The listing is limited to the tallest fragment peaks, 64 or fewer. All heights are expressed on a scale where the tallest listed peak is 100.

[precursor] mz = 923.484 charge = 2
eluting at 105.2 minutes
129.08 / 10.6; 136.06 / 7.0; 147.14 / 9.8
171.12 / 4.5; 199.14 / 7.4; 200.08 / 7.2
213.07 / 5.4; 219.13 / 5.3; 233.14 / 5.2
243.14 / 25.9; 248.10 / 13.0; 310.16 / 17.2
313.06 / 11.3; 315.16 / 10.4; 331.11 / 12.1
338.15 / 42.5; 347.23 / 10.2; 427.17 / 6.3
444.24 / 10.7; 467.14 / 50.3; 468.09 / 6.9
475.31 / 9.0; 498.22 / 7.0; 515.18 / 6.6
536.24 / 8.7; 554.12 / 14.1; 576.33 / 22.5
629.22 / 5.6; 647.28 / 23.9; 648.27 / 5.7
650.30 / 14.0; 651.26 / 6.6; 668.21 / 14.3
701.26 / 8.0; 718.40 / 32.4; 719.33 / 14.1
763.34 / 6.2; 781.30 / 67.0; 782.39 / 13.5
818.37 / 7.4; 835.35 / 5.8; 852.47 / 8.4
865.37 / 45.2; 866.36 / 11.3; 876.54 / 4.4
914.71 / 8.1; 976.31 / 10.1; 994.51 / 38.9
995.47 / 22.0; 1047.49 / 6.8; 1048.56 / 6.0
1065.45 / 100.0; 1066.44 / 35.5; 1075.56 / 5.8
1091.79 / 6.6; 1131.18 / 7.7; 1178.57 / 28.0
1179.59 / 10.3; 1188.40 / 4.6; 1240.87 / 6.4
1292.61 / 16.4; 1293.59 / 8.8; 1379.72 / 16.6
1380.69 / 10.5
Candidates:
- (-17.03)-QLIESNIAEFAATQVTK (high)
Formula: C82H132N20O28
Theoretical neutral mass: 1844.9520 Da
Measured neutral mass: 1844.953 Da
Stretches of unproven order: Q1-I3
Peak annotations:
129.08 / 10.6 <y1-18>; 136.06 / 7.0 <?>; 147.14 / 9.8 <y1>
171.12 / 4.5 <?>; 199.14 / 7.4 <?>; 200.08 / 7.2 <?>
213.07 / 5.4 <?>; 219.13 / 5.3 <?>; 233.14 / 5.2 <?>
243.14 / 25.9 <?>; 248.10 / 13.0 <y2>; 310.16 / 17.2 <a3>
313.06 / 11.3 <?>; 315.16 / 10.4 <?>; 331.11 / 12.1 <?>
338.15 / 42.5 <b3>; 347.23 / 10.2 <y3>; 427.17 / 6.3 <?>
444.24 / 10.7 <?>; 467.14 / 50.3 <b4>; 468.09 / 6.9 <b4 iso1>
475.31 / 9.0 <y4>; 498.22 / 7.0 <y9^2>; 515.18 / 6.6 <?>
536.24 / 8.7 <b5-18>; 554.12 / 14.1 <b5>; 576.33 / 22.5 <y5>
629.22 / 5.6 <y6-18>; 647.28 / 23.9 <y6>; 648.27 / 5.7 <y6 iso1>
650.30 / 14.0 <b6-18>; 651.26 / 6.6 <?>; 668.21 / 14.3 <b6>
701.26 / 8.0 <y7-17>; 718.40 / 32.4 <y7>; 719.33 / 14.1 <y7 iso1>
763.34 / 6.2 <b7-18>; 781.30 / 67.0 <b7>; 782.39 / 13.5 <b7 iso1>
818.37 / 7.4 <?>; 835.35 / 5.8 <b8-17>; 852.47 / 8.4 <b8>
865.37 / 45.2 <y8>; 866.36 / 11.3 <y8 iso1>; 876.54 / 4.4 <?>
914.71 / 8.1 <prec-18^2>; 976.31 / 10.1 <?>; 994.51 / 38.9 <y9>
995.47 / 22.0 <y9 iso1>; 1047.49 / 6.8 <y10-18>; 1048.56 / 6.0 <?>
1065.45 / 100.0 <y10>; 1066.44 / 35.5 <y10 iso1>; 1075.56 / 5.8 <?>
1091.79 / 6.6 <?>; 1131.18 / 7.7 <?>; 1178.57 / 28.0 <y11>
1179.59 / 10.3 <y11 iso1>; 1188.40 / 4.6 <?>; 1240.87 / 6.4 <?>
1292.61 / 16.4 <y12>; 1293.59 / 8.8 <y12 iso1>; 1379.72 / 16.6 <y13>
1380.69 / 10.5 <y13 iso1>

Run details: Cleavage enzyme: trypsin. Recorded with HCD fragmentation (instrument: Orbitrap Fusion). MS2 resolution: low (0.5 m/z tolerance).